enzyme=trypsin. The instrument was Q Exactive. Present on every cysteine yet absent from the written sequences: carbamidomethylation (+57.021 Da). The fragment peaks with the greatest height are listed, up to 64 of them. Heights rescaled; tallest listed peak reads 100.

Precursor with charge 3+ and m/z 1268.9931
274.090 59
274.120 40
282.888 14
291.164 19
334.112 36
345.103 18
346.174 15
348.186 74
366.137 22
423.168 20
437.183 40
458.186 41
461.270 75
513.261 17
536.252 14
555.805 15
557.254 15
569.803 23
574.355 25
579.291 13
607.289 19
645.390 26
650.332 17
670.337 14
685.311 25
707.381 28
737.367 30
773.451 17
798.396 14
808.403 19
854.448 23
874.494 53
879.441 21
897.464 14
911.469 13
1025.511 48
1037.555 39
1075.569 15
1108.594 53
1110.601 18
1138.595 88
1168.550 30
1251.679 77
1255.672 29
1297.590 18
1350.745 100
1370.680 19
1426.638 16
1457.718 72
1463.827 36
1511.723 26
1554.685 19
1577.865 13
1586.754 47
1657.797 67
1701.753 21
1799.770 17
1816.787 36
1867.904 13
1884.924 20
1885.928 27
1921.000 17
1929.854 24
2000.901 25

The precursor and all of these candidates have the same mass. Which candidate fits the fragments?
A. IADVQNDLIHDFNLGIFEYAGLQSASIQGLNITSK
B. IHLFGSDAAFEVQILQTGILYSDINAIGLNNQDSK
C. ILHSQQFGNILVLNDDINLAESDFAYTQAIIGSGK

C, that is, ILHSQQFGNILVLNDDINLAESDFAYTQAIIGSGK. The number of matched b and y ions is 0 for A, 0 for B and 27 for C.

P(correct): 90%
Peaks accounted for: y3 291.164, y4 348.186, y5 461.270, y6 574.355, y7 645.390, y8 773.451, y9 874.494, y10 1037.555, y11 1108.594, y12 1255.672, y13 1370.680, y14 1457.718, y15 1586.754, y16 1657.797, y18 1884.924, b6 707.381, b7 854.448, b8 911.469, b9 1025.511, b9^2+ 513.261, b10 1138.595, b10^2+ 569.803, b11 1251.679, b12 1350.745, b13 1463.827, b14 1577.865, b17 1921.000, y18-NH3 1867.904, a10 1110.601, int(NDD) 345.103, int(LNDD) 458.186, y18 13C 1885.928